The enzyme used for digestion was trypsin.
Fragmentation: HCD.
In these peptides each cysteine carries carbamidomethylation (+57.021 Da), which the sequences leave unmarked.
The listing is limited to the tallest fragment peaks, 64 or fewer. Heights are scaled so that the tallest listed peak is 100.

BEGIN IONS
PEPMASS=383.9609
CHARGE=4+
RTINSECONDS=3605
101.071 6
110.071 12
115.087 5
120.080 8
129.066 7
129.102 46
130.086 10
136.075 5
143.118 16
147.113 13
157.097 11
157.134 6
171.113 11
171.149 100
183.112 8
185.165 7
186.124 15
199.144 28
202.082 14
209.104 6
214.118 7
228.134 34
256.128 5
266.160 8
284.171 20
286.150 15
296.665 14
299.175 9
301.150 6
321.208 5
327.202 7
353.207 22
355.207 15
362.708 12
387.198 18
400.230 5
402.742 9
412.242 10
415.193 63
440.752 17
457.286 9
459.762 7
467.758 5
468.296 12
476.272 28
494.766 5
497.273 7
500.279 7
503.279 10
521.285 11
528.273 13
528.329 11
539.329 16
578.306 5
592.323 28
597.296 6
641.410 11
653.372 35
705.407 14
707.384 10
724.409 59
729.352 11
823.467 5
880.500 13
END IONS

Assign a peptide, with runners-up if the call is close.
REELSNVLAAM(ox)RK 99%

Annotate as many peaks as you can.
129.10 → y(1)-H2O
130.09 → y(1)-NH3
147.11 → y(1)
256.13 → b(4)-NH3++
286.15 → b(2)
296.67 → y(5)++
301.15 → int SNV
321.21 → y(6)-CH4SO++
353.21 → y(6)++
387.20 → a(3)
402.74 → y(7)++
415.19 → b(3)
457.29 → y(4)-CH4SO
459.76 → y(8)++
494.77 → y(9)-NH3++
500.28 → a(4)
503.28 → y(9)++
521.29 → y(4)
528.27 → b(4)
592.32 → y(5)
597.30 → b(5)-H2O
641.41 → y(6)-CH4SO
705.41 → y(6)
729.35 → b(6)
Probably mixed in: VVAGVANALAHK (3+, m/z 383.90): b(2) 199.14, y(2) 284.17, b(4) 327.20, y(3) 355.21, y(4) 468.30, y(5) 539.33, y(6) 653.37, y(7) 724.41, y(9) 880.50